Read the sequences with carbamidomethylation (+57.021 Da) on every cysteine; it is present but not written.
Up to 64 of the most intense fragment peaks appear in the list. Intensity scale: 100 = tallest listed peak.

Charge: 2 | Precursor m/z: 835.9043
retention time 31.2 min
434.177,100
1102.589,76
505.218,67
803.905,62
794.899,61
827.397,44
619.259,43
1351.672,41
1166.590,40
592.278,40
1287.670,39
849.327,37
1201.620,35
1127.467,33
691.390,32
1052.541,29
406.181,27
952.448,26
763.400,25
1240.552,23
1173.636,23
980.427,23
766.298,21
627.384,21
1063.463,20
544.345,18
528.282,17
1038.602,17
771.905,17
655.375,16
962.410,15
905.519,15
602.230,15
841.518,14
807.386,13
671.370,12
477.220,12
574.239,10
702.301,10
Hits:
1. [-17.0265]-QHANANM[+15.9949]TIM[+15.9949]LIGNK - near certain, 99%
Modified residues: cyclisation to pyroglutamate on the N-terminus, oxidation on M7 and oxidation on M10
Molecular formula: C69H115N21O23S2
Error: +1.5 ppm
Matched intensity: 76%
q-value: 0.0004
From protein: Ras-related protein RABB1c (RABB1C, P92963)
Measured neutral mass: 1669.794 Da
Peak labels: 406.181 [a4+], 434.177 [b4+], 477.220 [a5+], 505.218 [b5+], 544.345 [y5+], 602.230 [b6-NH3+], 619.259 [b6+], 627.384 [y6-CH4SO+], 691.390 [y6+], 702.301 [b7-CH4SO+], 766.298 [b7+], 803.905 [prec-CH4SO++], 827.397 [prec-NH3++], 841.518 [y8-CH4SO+], 849.327 [b8-H2O+], 905.519 [y8+], 962.410 [b9-H2O+], 980.427 [b9+], 1052.541 [y9+], 1063.463 [b10-CH4SO+], 1102.589 [y10-CH4SO+], 1127.467 [b10+], 1166.590 [y10+], 1173.636 [y11-CH4SO+], 1240.552 [b11+], 1287.670 [y12-CH4SO+], 1351.672 [y12+]

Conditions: The sample was taken from Arabidopsis thaliana. Experimental condition: strain: Col-0; time: 2.5 weeks growth; medium: soil, 16 hour photoperiod. Enzymatic digestion was performed using trypsin. Mass spectrometer: Q Exactive.